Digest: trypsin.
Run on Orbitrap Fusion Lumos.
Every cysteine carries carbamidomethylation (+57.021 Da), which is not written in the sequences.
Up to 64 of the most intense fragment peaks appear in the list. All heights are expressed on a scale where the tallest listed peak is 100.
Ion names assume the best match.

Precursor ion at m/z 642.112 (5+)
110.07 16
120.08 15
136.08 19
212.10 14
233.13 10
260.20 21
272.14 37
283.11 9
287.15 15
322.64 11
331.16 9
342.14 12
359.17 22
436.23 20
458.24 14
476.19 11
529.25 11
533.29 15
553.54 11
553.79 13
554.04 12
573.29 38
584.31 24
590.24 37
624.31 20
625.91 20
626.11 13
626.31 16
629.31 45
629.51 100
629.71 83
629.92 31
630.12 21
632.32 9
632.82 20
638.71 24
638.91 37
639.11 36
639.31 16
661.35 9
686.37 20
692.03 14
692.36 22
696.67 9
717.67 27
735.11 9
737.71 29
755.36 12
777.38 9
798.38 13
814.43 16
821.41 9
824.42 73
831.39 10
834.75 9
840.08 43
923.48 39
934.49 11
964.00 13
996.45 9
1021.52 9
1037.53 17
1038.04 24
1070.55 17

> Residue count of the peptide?
A total of 26 residues.

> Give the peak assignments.
imm(H)	110.07
imm(F)	120.08
imm(Y)	136.08
b2	272.14
y4^2	287.15
y3	436.23
b4	476.19
y4	573.29
b5	590.24
precursor-CH4SO^5	629.31
precursor-CH4SO^5 isotope	629.51
precursor-CH4SO^5 2nd isotope	629.71
precursor-CH4SO^5 3rd isotope	629.92
y10-NH3^2	632.82
precursor-NH3^5	638.71
precursor-NH3^5 isotope	638.91
precursor-NH3^5 2nd isotope	639.11
precursor-NH3^5 3rd isotope	639.31
y5	686.37
y16^3	692.03
y16^3 isotope	692.36
b18^3	717.67
y17^3	737.71
b19^3	755.36
b20^3	798.38
y6	814.43
y20^3	840.08
y15^2	964.00
y16^2	1037.53
y16^2 isotope	1038.04

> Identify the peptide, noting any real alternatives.
RN(+0.98)GM(+15.99)NVGSYHFYRPQTPQLEQLHNFR [0.98]

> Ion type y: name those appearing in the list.
y3, y4, y5, y6, y15, y16, y17 and y20.